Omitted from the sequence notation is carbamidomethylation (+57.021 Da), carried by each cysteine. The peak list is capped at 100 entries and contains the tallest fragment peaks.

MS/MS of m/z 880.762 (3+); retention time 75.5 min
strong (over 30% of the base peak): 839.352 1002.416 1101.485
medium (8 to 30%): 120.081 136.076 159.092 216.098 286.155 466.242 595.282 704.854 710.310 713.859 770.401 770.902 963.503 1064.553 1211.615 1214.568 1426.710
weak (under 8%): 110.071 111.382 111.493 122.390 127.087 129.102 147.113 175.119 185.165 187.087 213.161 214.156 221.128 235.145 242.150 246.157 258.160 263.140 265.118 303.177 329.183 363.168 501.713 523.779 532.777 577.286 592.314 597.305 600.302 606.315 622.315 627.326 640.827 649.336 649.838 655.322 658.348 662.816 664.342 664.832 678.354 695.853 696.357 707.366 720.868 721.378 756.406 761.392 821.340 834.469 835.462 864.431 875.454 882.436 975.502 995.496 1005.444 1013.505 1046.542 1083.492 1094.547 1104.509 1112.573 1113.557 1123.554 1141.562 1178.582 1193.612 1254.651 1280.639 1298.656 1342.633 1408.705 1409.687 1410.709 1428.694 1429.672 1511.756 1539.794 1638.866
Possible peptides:
* VWGALHGLETFSQLVYEDEYGAR (0.99)
PTMs: none; Chemical formula: C121H174N30O37; Share of listed intensity explained: 79%; Backbone bonds with an ion: 17 of 22; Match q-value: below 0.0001; Stretches of unproven order: V1-W2, G3-G7
Fragment annotation: 110.071 (immonium H); 120.081 (immonium F); 136.076 (immonium Y); 159.092 (immonium W); 175.119 (y1); 185.165 (int LV-CO); 213.161 (int LV); 214.156 (int QL-CO); 216.098 (int SQ); 235.145 (int VY-CO); 242.150 (int QL); 246.157 (y2); 258.160 (a2); 263.140 (int VY); 286.155 (b2); 303.177 (y3); 329.183 (int SQL); 363.168 (int FSQ); 466.242 (y4); 501.713 (y8^2); 523.779 (b10-H2O^2); 532.777 (b10^2); 595.282 (y5); 597.305 (b11-H2O^2); 606.315 (b11^2); 640.827 (b12-H2O^2); 649.838 (b12^2); 662.816 (y11-H2O^2); 704.854 (b13-H2O^2); 710.310 (y6); 713.859 (b13^2); 721.378 (b7); 761.392 (b14-H2O^2); 770.401 (b14^2); 770.902 (b14^2 isotope); 821.340 (y7-H2O); 834.469 (b8); 839.352 (y7); 963.503 (b9); 1002.416 (y8); 1046.542 (b10-H2O); 1064.553 (b10); 1101.485 (y9); 1193.612 (b11-H2O); 1211.615 (b11); 1214.568 (y10); 1280.639 (b12-H2O); 1298.656 (b12); 1342.633 (y11); 1408.705 (b13-H2O); 1409.687 (b13-NH3); 1426.710 (b13); 1429.672 (y12); 1539.794 (b14); 1638.866 (b15)

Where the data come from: The sample derives from Scophthalmus maximus. The sample: material: liver lipid droplets; time: 48 hours post-injection; treatment: PBS injection (control). The protein sample was treated with trypsin for digestion. Spectra from Q Exactive HF, fragmentation method HCD.